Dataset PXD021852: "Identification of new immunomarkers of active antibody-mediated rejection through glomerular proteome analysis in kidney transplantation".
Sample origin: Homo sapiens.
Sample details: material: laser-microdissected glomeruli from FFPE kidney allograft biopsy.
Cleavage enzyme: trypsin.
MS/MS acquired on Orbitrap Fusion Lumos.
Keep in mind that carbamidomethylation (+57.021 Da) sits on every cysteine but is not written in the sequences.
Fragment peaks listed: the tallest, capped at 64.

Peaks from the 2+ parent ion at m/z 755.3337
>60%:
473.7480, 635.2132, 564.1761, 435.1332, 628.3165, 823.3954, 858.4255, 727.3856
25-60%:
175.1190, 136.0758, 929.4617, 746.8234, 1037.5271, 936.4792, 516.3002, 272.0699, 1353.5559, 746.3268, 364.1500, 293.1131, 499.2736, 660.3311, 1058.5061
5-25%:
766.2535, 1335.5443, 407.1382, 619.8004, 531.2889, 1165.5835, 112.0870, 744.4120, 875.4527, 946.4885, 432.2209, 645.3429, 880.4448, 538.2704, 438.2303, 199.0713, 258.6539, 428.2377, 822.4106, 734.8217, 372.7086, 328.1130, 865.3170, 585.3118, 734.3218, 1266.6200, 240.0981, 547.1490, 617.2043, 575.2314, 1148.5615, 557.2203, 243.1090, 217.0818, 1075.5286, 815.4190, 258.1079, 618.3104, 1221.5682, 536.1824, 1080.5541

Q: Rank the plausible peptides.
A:
* CQ[Ammonia-loss]YEAMVEANRR: strong

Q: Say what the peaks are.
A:
| m/z | ion |
|---|---|
| 175.1190 | y(1) |
| 516.3002 | y(4) |
| 645.3429 | y(5) |
| 744.4120 | y(6) |
| 372.7086 | y(6)++ |
| 875.4527 | y(7) |
| 438.2303 | y(7)++ |
| 946.4885 | y(8) |
| 473.7480 | y(8)++ |
| 1075.5286 | y(9) |
| 538.2704 | y(9)++ |
| 619.8004 | y(10)++ |
| 272.0699 | b(2) |
| 435.1332 | b(3) |
| 564.1761 | b(4) |
| 635.2132 | b(5) |
| 766.2535 | b(6) |
| 865.3170 | b(7) |
| 1335.5443 | b(11) |
| 428.2377 | y(3)-NH3 |
| 499.2736 | y(4)-NH3 |
| 628.3165 | y(5)-NH3 |
| 727.3856 | y(6)-NH3 |
| 858.4255 | y(7)-NH3 |
| 929.4617 | y(8)-NH3 |
| 1058.5061 | y(9)-NH3 |
| 1221.5682 | y(10)-NH3 |
| 547.1490 | b(4)-NH3 |
| 617.2043 | b(5)-H2O |
| 407.1382 | a(3) |
| 536.1824 | a(4) |
| 746.3268 | precursor-H2O++ |
| 746.8234 | precursor-NH3++ |
| 293.1131 | int(YE) |
| 364.1500 | int(YEA) |
| 112.0870 | immonium R-NH3 |
| 136.0758 | immonium Y |

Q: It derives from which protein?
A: Keratin, type I cuticular Ha2 (KRT32, Q14532), residues 270 to 281.